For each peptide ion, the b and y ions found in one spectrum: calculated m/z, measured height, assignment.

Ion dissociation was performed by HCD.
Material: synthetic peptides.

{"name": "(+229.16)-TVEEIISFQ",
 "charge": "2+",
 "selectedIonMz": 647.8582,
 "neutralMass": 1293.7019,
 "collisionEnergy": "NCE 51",
 "peak_mz": [147.076,294.145,331.218,430.286,559.329,688.371,801.456],
 "rel": [490,50,370,330,870,1000,80],
 "ion": ["y1","y2","b1","b2","b3","b4","b5"]}

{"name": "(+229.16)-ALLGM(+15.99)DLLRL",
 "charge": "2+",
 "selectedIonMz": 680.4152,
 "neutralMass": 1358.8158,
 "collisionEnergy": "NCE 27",
 "peak_mz": [288.203,301.207,401.287,414.291,514.371,527.375,584.397,614.868,731.432,833.455,846.459,946.539,959.543,1059.623,1072.627],
 "rel": [50,300,70,260,1000,270,30,700,30,120,580,80,90,80,70],
 "ion": ["y2","b1","y3","b2","y4","b3","b4","b9 2+","b5","y7","b6","y8","b7","y9","b8"]}

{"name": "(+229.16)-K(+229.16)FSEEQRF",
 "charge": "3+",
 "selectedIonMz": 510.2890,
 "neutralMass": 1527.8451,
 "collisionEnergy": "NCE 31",
 "peak_mz": [166.086,294.218,367.752,411.268,450.246,475.789,540.310,579.289,604.340,795.363,942.432],
 "rel": [100,100,80,80,500,350,1000,110,300,140,160],
 "ion": ["y1","b1 2+","b2 2+","b3 2+","y3","b4 2+","b5 2+","y4","b6 2+","y6","y7"]}